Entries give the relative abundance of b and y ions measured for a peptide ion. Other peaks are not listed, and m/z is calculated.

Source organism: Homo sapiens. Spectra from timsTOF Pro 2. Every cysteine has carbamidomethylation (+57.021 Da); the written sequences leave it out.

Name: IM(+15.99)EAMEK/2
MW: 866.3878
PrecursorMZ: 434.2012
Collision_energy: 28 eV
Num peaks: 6
390.169 62 b3
407.196 62 y3
461.206 18 b4
478.233 17 y4
607.276 63 y5
754.311 100 y6

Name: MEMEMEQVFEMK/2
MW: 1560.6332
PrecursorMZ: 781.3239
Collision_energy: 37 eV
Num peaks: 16
261.090 73 b2
278.153 46 y2
392.131 61 b3
407.196 61 y3
521.173 99 b4
554.264 62 y4
652.214 41 b5
653.333 100 y5
781.257 24 b6
781.391 68 y6
909.315 10 b7
910.434 100 y7
1041.474 54 y8
1170.517 10 y9
1301.557 11 y10
1430.600 12 y11

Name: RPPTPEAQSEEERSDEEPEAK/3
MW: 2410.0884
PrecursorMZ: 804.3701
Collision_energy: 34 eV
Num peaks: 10
444.245 83 y4
452.262 62 b4
702.330 53 y6
754.360 53 b13^2
855.390 89 b15^2
919.911 66 b16^2
984.432 87 b17^2
1097.480 100 b19^2
1128.001 53 y20^2
1132.999 43 b20^2

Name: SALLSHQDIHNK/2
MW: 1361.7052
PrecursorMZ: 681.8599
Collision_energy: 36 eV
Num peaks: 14
261.156 35 y2
272.160 48 b3
385.245 24 b4
398.215 44 y3
511.299 100 y4
626.326 35 y5
737.394 78 b7
754.384 65 y6
852.421 38 b8
891.443 43 y7
965.505 41 b9
978.475 44 y8
1091.559 13 y9
1102.564 27 b10

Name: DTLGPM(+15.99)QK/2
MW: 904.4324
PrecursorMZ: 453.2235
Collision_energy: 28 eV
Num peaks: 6
275.171 31 y2
330.166 27 b3
422.207 49 y3
519.260 100 y4
576.281 87 y5
689.365 39 y6

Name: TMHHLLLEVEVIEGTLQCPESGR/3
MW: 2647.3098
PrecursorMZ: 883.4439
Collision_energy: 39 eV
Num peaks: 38
232.140 26 y2
319.172 8 y3
353.153 44 y6^2
423.736 53 b7^2
448.215 18 y4
473.724 35 y8^2
488.258 46 b8^2
507.213 36 b4
537.792 42 b9^2
545.268 85 y5
552.759 9 y10^2
602.313 100 b10^2
617.280 33 y11^2
620.297 17 b5
651.847 93 b11^2
673.822 32 y12^2
705.298 80 y6
708.389 38 b12^2
733.381 9 b6
772.911 37 b13^2
787.878 27 y14^2
801.421 37 b14^2
833.357 59 y7
846.465 29 b7
851.945 24 b15^2
901.933 19 y16^2
908.487 29 b16^2
946.441 43 y8
972.517 49 b17^2
975.508 7 b8
1047.489 35 y9
1052.532 36 b18^2
1074.576 33 b9
1104.510 34 y10
1203.619 20 b10
1208.618 20 y21^2
1233.553 7 y11
1302.688 34 b11

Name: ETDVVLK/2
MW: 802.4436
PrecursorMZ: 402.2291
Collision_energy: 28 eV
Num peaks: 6
260.197 64 y2
346.124 11 b3
359.265 97 y3
458.334 100 y4
573.361 44 y5
674.408 50 y6

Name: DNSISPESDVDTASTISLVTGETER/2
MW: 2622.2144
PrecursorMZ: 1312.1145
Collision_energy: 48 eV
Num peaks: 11
405.209 50 y3
517.225 50 b5
534.252 64 y4
591.273 100 y5
692.321 25 y6
743.321 68 b7
904.473 50 y8
945.380 25 b9
991.505 59 y9
1044.448 25 b10
1159.475 50 b11

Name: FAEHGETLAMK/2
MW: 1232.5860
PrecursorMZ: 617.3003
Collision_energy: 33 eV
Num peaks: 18
219.113 14 b2
278.153 22 y2
348.155 25 b3
349.190 59 y3
462.274 24 y4
485.214 37 b4
542.236 35 b5
563.322 28 y5
671.278 27 b6
692.365 13 y6
749.386 100 y7
772.326 32 b7
885.410 41 b8
886.445 49 y8
956.447 39 b9
1015.488 22 y9
1086.525 25 y10
1087.488 16 b10

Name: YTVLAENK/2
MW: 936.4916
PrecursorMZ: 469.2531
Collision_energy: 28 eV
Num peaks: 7
265.118 84 b2
390.198 41 y3
461.235 100 y4
574.320 86 y5
673.388 45 y6
677.350 54 b6
774.436 96 y7

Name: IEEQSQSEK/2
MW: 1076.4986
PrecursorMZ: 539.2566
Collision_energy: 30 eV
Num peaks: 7
363.187 55 y3
491.246 44 y4
500.235 27 b4
578.278 65 y5
706.337 37 y6
835.379 100 y7
964.422 30 y8

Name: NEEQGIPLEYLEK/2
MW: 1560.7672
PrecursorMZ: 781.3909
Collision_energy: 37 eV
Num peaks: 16
244.093 18 b2
276.155 5 y2
373.135 40 b3
389.239 30 y3
501.194 20 b4
552.303 17 y4
558.215 59 b5
671.299 25 b6
681.345 14 y5
794.429 8 y6
891.482 100 y7
1004.566 17 y8
1010.479 8 b9
1061.588 19 y9
1189.646 9 y10
1318.689 10 y11

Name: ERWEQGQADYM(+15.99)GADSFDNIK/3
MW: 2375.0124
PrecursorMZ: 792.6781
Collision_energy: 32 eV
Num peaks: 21
286.151 76 b2
419.701 71 y7^2
472.230 67 b3
550.741 94 b9^2
601.273 73 b4
632.273 70 b10^2
638.779 89 y11^2
705.791 84 b11^2
723.367 16 y6
734.302 100 b12^2
769.820 76 b13^2
795.841 52 y14^2
838.394 33 y7
870.850 87 b15^2
909.431 68 y8
914.411 52 b7
966.453 84 y9
1058.919 16 b18^2
1100.476 62 b9
1113.488 40 y10
1263.539 35 b10

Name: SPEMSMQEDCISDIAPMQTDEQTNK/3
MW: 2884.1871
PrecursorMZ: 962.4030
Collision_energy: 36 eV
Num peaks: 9
362.203 37 y3
532.207 100 b5
547.743 73 y9^2
596.269 76 y10^2
631.788 84 y11^2
663.248 31 b6
920.349 18 b8
963.438 90 y8
1177.501 15 y20^2